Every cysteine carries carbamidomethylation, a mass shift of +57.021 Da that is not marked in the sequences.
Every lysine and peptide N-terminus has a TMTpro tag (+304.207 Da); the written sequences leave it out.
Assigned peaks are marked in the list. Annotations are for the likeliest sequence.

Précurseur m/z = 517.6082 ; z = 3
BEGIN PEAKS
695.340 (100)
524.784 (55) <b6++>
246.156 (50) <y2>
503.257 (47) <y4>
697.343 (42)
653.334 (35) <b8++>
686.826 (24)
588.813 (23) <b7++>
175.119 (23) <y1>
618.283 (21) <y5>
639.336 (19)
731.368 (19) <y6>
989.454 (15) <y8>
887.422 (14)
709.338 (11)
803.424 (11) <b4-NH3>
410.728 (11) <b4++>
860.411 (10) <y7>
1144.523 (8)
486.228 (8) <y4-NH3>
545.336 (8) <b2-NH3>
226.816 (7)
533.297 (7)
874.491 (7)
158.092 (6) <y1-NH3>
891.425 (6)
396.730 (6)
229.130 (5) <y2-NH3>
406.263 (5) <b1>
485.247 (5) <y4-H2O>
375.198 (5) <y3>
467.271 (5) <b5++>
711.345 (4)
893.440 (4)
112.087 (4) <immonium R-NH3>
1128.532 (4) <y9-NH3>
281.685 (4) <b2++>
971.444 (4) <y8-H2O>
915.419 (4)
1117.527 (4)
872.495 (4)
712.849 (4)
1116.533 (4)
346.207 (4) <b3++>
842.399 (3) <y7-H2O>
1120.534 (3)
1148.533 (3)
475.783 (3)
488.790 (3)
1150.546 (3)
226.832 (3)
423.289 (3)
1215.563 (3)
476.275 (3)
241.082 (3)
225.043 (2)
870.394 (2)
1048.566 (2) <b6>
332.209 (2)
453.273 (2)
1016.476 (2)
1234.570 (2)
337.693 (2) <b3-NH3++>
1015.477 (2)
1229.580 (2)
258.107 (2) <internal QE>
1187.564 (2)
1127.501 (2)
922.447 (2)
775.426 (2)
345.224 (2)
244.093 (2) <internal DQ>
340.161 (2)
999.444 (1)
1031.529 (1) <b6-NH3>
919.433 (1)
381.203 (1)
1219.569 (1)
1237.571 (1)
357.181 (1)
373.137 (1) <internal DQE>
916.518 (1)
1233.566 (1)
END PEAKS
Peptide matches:
1. TREELDQEAR - very high
PTMs: only the fixed ones | Explained intensity: 54% | Backbone bonds with an ion: 9 of 9 | Precursor neutral mass: 1549.803 Da

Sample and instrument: Proteins were proteolysed with trypsin. Note that the instrument was Orbitrap Fusion Lumos.